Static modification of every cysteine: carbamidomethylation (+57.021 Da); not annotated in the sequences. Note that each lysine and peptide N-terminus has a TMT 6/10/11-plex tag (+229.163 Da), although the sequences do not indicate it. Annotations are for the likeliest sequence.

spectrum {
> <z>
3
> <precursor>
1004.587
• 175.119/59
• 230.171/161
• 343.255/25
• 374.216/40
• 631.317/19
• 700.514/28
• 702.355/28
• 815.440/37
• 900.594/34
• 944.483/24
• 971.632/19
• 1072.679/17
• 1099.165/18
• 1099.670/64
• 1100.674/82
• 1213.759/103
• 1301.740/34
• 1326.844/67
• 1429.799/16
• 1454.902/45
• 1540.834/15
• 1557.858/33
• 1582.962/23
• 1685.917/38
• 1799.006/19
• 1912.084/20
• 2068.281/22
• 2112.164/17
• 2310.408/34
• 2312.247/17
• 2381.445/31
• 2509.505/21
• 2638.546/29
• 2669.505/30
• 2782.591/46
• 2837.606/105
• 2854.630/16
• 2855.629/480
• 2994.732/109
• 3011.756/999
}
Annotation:
175.119	y_1
374.216	y_3
631.317	y_5
702.355	y_6
815.440	y_7
944.483	y_8
1301.740	y_9
1429.799	y_10
1557.858	y_11
1685.917	y_12
1799.006	y_13
1912.084	y_14
2112.164	y_16
2312.247	y_18
2669.505	y_19
343.255	b_1
700.514	b_2
900.594	b_4
971.632	b_5
1100.674	b_6
1213.759	b_7
1326.844	b_8
1454.902	b_9
1582.962	b_10
2068.281	b_12
1099.165	b_13^2
2310.408	b_14
2381.445	b_15
2509.505	b_16
2638.546	b_17
1540.834	y_11-NH3
1072.679	a_6
3011.756	precursor
230.171	whole tag
Proposed sequence: LKAEAELLQQQKELAQEQAR, probability 99%
Mods: only the fixed ones; Molecular formula: C123[13C]12H230N33[15N]3O40; Calculated mass: 3010.7384 Da; Share of listed intensity explained: 73%; Cleavages seen: 17 of 19; Taxon: Homo sapiens

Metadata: Sample source (organism): Homo sapiens. Experimental condition: strain: iPSC line with NKX2-1 GFP and SFTPC tdTomato reporters; material: iPSC-derived alveolar epithelial type 2 cells; genotype: doxycycline-inducible KRAS G12D in AAVS1; extract: whole proteome; tmt mix: doxycycline vs vehicle. Digestion protease: trypsin. The measurements were made on Q Exactive HF-X. Peaks come from MaxQuant's processed lists, in which most multiply charged fragments are given as 1+.